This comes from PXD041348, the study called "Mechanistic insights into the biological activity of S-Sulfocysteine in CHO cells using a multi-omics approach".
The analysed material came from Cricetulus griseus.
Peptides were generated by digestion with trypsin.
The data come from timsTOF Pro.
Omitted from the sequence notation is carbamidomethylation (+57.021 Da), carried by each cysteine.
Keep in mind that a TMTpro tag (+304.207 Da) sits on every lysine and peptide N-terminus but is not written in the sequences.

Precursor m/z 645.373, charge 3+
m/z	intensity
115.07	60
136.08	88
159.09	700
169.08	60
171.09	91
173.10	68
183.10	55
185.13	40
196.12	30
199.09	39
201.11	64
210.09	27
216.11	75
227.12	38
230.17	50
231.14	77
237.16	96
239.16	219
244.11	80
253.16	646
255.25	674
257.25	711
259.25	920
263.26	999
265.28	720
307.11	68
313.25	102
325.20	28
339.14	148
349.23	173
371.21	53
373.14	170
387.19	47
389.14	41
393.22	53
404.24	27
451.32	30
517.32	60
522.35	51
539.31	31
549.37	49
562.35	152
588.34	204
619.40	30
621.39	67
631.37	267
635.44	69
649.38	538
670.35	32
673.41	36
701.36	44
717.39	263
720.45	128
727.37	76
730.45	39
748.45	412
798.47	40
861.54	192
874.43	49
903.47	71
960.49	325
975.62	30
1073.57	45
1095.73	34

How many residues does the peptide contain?
Peptide length = 15 residues.

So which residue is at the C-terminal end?
That is arginine (R).

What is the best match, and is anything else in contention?
SLGSVLLGWEALTQR (confident)

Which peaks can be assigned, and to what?
  159.09 Imm-W
  562.35 b3
  588.34 y5
  621.39 a4
  631.37 b4-18
  649.38 b4
  717.39 y6
  720.45 a5
  730.45 b5-18
  748.45 b5
  861.54 b6
  903.47 y7
  960.49 y8
  1073.57 y9

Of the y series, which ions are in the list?
y5, y6, y7, y8 and y9.

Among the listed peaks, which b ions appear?
b3, b4, b5 and b6.

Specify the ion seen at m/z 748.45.
The peak at m/z 748.45 belongs to b5, i.e. the first 5 residues (SLGSV), charge 1+.

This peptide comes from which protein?
GDP-Man:Man(3)GlcNAc(2)-PP-Dol alpha-1,2-mannosyltransferase (LOC100765573, A0A9J7H8Q6), residues 91 to 105 (shared; other genes: 4).